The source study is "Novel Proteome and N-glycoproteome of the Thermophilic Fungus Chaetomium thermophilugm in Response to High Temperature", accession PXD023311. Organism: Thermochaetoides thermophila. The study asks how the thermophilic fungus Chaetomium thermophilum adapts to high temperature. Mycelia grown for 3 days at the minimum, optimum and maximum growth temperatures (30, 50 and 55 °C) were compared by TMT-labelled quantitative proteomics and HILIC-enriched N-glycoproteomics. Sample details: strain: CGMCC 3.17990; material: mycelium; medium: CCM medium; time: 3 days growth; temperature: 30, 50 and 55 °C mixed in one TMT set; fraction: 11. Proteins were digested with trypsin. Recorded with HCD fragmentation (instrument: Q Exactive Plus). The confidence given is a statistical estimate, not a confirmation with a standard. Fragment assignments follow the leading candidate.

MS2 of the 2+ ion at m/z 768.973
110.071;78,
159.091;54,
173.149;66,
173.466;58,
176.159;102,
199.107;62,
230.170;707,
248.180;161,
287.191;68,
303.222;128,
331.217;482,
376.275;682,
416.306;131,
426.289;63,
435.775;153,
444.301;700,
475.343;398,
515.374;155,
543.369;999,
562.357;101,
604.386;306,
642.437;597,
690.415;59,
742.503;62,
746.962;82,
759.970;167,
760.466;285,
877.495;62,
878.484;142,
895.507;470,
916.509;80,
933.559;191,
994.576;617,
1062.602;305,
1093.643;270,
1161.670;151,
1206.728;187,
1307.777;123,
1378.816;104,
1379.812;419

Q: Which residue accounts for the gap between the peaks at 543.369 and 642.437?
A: With a residue mass of 99.068, valine (V) matches the gap of 99.068.

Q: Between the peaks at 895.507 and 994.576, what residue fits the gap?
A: Subtraction gives 99.069, which matches the residue mass of valine (V) (99.068).

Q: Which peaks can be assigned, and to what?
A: 230.170 is whole tag | 303.222 is a1 | 331.217 is b1 | 376.275 is y1 | 416.306 is a2 | 426.289 is b2-H2O | 444.301 is b2 | 475.343 is y2 | 515.374 is a3 | 543.369 is b3 | 604.386 is y3 | 642.437 is b4 | 759.970 is precursor-H2O²⁺ | 760.466 is precursor-NH3²⁺ | 877.495 is y5-H2O | 878.484 is y5-NH3 | 895.507 is y5 | 933.559 is b6 | 994.576 is y6 | 1062.602 is b7 | 1093.643 is y7 | 1161.670 is b8 | 1206.728 is y8

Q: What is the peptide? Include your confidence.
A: {"[+229.1629]-TLVVQYEVK[+229.1629]": "99%"}

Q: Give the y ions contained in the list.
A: y1, y2, y3, y5, y6, y7 and y8.